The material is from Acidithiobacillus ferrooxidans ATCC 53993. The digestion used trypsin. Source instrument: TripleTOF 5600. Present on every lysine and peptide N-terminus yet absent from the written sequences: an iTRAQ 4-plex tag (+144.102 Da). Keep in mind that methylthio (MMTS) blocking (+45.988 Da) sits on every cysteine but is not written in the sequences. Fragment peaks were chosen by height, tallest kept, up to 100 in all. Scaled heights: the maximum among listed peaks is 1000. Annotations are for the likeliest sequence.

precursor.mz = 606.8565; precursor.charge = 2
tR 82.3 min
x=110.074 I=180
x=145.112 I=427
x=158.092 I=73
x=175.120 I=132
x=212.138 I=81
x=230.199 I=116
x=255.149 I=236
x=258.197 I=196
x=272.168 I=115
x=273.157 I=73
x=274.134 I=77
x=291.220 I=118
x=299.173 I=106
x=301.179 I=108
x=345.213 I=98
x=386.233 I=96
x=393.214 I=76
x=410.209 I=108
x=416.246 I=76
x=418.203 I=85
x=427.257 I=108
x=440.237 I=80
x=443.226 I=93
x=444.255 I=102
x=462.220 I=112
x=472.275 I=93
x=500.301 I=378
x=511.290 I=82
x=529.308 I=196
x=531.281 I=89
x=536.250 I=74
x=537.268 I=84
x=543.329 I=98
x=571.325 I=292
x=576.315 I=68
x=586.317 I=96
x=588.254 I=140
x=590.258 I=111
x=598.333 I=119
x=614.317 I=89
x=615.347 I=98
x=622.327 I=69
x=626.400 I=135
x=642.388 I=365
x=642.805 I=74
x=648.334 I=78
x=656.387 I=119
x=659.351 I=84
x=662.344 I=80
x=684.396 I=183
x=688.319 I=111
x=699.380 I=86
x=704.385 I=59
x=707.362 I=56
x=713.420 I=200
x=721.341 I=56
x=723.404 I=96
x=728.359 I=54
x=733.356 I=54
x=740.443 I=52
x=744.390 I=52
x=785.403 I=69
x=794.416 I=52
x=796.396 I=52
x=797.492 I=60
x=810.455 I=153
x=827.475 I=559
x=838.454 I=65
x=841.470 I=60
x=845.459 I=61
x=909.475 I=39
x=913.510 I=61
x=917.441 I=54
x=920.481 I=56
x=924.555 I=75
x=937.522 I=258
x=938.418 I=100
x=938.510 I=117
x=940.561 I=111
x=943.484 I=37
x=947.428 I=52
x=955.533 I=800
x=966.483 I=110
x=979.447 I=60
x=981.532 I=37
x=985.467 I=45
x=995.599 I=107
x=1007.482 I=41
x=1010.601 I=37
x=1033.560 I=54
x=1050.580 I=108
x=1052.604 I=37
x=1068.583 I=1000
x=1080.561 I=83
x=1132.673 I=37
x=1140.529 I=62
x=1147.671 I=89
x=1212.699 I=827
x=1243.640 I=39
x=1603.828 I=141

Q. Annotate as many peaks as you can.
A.
- 175.120: y1 +R
- 272.168: y2 +P
- 529.308: y5 +SGL
- 642.388: y6 +L
- 713.420: y7 +A
- 827.475: y8 +N
- 955.533: y9 +Q
- 258.197: b1 +I
- 500.301: b3 +QN
- 571.325: b4 +A
- 158.092: y1-NH3
- 255.149: y2-NH3
- 511.290: y5-H2O
- 937.522: y9-H2O
- 938.510: y9-NH3
- 810.455: b7-H2O
- 230.199: a1
- 299.173: internal NAL

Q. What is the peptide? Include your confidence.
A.
1. IQNALSGLPR (near certain)

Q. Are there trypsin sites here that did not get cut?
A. No missed sites.